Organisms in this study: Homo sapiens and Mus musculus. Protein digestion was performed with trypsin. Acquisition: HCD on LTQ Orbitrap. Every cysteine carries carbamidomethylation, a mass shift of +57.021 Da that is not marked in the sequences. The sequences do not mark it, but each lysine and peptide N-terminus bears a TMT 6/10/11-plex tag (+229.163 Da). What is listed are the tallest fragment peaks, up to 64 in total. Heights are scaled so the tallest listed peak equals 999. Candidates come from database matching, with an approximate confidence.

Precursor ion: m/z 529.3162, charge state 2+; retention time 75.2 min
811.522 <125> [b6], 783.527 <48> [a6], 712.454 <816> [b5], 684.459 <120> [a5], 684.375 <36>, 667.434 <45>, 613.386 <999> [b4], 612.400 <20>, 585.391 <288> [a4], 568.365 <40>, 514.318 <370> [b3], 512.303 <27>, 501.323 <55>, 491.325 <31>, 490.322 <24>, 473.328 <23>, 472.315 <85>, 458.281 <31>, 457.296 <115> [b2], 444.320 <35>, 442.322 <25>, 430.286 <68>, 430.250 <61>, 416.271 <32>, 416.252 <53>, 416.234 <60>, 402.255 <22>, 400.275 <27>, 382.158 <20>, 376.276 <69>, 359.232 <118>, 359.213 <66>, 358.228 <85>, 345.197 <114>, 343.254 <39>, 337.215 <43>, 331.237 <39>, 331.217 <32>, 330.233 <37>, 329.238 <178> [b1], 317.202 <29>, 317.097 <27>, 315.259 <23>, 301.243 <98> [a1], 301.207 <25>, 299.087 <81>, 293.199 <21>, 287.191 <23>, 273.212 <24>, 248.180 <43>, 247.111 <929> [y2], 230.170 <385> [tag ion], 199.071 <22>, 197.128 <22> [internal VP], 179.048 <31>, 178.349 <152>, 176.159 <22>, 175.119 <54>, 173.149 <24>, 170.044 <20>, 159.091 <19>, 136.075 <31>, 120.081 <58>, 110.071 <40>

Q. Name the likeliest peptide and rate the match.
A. VQGVVVPM [high]

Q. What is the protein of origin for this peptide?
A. Peroxisomal carnitine O-octanoyltransferase (CROT, Q9UKG9, Homo sapiens), residues 551 to 558 (not unique: other genes encoding it, 1).